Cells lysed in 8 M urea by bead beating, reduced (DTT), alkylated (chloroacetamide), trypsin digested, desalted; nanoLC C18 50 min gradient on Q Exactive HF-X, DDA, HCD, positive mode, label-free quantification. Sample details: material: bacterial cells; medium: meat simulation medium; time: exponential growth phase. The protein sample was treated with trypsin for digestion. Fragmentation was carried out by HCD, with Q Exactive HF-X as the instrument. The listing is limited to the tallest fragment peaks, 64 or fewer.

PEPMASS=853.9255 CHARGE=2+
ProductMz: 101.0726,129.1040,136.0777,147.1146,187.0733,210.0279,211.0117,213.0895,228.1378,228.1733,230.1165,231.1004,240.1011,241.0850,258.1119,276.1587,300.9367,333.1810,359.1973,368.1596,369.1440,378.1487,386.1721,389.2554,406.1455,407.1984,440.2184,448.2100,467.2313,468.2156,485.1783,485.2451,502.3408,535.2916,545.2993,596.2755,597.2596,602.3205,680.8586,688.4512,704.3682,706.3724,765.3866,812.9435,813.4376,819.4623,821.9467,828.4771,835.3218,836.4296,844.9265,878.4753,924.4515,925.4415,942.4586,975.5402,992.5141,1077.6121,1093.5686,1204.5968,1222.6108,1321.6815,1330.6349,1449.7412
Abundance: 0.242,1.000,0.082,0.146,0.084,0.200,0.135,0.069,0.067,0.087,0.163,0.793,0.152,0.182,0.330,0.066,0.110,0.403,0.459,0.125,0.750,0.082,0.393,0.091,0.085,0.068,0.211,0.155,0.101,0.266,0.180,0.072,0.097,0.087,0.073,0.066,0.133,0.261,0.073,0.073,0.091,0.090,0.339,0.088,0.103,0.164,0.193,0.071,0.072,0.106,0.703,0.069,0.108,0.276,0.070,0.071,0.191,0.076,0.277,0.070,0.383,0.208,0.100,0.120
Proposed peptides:
#1 QEQVETNIYGSVKPD (99%)
Mods: none
Formula: C73H115N19O28
Theoretical neutral mass: 1705.8159 Da
Precursor mass error: +12.0 ppm
Bonds covered: 11 of 14
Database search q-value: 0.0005
Source protein: Aldehyde-alcohol dehydrogenase (adhE, A0AB35G039)
Neutral mass: 1705.836 Da
Annotation: 231.1004 y2 | 369.1440 b3-NH3 | 844.9265 precursor-H2O(2+) | 359.1973 y3 | 386.1721 b3 | 1222.6108 y11 | 765.3866 y7 | 258.1119 b2 | 1093.5686 y10 | 925.4415 b8-NH3 | 468.2156 b4-NH3 | 602.3205 y6 | 101.0726 a1 | 1321.6815 y12 | 992.5141 y9 | 241.0850 b2-NH3 | 230.1165 a2 | 240.1011 b2-H2O | 597.2596 b5-NH3 | 368.1596 b3-H2O | 1449.7412 y13 | 924.4515 b8-H2O | 467.2313 b4-H2O | 1330.6349 b12-H2O | 228.1733 int. VK | 136.0777 imm Y | 545.2993 y5 | 485.2451 b4 | 1204.5968 y11-H2O | 942.4586 b8 | 878.4753 y8 | 213.0895 y2-H2O | 407.1984 int. YGSV | 228.1378 int. QV | 596.2755 b5-H2O